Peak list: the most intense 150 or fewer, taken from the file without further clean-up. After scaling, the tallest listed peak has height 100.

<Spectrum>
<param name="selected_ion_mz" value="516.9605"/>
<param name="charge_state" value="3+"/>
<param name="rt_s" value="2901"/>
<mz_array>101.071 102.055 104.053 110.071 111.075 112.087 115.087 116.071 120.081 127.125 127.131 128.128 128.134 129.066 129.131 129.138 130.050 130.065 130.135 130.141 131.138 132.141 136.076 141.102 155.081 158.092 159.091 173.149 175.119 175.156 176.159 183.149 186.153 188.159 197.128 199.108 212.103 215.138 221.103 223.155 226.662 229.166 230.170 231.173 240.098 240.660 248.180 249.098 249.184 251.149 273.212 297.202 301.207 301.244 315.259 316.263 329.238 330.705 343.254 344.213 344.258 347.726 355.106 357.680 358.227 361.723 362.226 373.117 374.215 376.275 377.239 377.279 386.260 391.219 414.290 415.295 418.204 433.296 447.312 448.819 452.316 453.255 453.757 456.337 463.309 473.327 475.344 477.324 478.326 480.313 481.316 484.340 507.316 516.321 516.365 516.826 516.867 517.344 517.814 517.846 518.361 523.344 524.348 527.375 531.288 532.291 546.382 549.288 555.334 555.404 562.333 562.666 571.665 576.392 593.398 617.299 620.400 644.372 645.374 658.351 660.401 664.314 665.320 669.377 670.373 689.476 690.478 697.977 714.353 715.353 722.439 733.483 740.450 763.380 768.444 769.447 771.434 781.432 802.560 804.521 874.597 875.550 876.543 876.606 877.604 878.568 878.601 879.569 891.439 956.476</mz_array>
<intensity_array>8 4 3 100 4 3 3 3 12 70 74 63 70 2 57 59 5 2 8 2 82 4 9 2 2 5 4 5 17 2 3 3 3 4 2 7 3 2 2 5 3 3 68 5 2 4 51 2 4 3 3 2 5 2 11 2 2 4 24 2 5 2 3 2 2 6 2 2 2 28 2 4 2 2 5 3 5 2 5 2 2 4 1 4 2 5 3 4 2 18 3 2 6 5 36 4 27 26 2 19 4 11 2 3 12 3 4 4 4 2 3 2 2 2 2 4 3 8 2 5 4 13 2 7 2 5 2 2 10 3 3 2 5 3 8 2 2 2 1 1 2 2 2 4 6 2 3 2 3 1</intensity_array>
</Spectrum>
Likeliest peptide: (+229.16)-IHIELPNEQAR (prob. 0.85)
Calculated monoisotopic mass: 1547.8623 Da
Precursor mass error: -1.7 ppm
Share of listed intensity explained: 59%
Backbone bonds with an ion: 8 of 10
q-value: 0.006
Source protein: 26S proteasome regulatory subunit 10B (PSMC6, A0A669CWI7)
Protein positions: 345-355
Order not fixed by the main ion series: N7-E8, Q9-A10
What each peak is:
y(1): 175.119
y(3): 374.215
y(5): 617.299
y(6): 714.353
y(6)^2+: 357.680
y(8): 956.476
b(1): 343.254
b(2): 480.313
b(2)^2+: 240.660
b(3): 593.398
b(3)^2+: 297.202
b(4): 722.439
b(4)^2+: 361.723
y(1)-NH3: 158.092
a(1): 315.259
a(2): 452.316
imm Q: 101.071
imm E: 102.055
imm H: 110.071
imm R-NH3: 112.087
cleaved tag: 230.170
tag reporter: 127.125
tag reporter: 127.131
tag reporter: 128.128
tag reporter: 128.134
tag reporter: 129.131
tag reporter: 129.138
tag reporter: 130.135
tag reporter: 130.141
tag reporter: 131.138
imm H iso1: 111.075
tag reporter iso1: 132.141
cleaved tag iso1: 231.173
a(1) iso1: 316.263
b(1) iso1: 344.258
b(4)^2+ iso1: 362.226
b(2) iso1: 481.316
y(6) iso1: 715.353

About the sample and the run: Source organism: Oreochromis niloticus niloticus. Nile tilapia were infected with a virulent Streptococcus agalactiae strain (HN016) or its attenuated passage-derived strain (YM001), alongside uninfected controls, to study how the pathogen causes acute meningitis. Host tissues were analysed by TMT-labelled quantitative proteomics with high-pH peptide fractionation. Recorded for this sample: fraction: 10. Protease for the digest: trypsin. Peptides were fragmented with HCD and the spectra were recorded on Q Exactive.